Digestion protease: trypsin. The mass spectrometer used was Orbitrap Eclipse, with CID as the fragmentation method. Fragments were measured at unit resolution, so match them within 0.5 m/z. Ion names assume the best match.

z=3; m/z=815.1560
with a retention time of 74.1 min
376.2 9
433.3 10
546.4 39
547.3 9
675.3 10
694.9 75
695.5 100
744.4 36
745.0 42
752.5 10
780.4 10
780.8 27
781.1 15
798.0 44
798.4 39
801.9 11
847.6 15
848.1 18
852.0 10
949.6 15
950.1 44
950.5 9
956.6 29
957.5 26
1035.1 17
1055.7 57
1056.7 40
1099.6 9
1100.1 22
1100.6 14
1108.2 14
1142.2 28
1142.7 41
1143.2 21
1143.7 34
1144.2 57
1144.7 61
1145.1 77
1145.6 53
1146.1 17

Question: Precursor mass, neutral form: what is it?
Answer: Computed: 2442.446 Da. Method: (m/z − 1.00728) × 3.

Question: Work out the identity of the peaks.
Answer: 376.2 -> b1 | 433.3 -> b2 | 546.4 -> b3 | 547.3 -> b3 isotope | 675.3 -> y7 | 694.9 -> y11++ | 744.4 -> b9++ | 752.5 -> y12++ | 801.9 -> y13++ | 950.1 -> y16++ | 956.6 -> y10 | 1055.7 -> b8 | 1056.7 -> b8 isotope | 1100.1 -> b17++

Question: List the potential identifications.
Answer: (tmtpro)-AGLPVVVDK(tmtpro)PIAGTAAEAR
Match confidence: near certain
Runners-up: n/a

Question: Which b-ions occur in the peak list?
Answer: b1, b2, b3, b8, b9 and b17.

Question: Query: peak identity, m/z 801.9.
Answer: At m/z 801.9 the ion is y13++, which denotes the last 13 residues (VDKPIAGTAAEAR), charge 2+.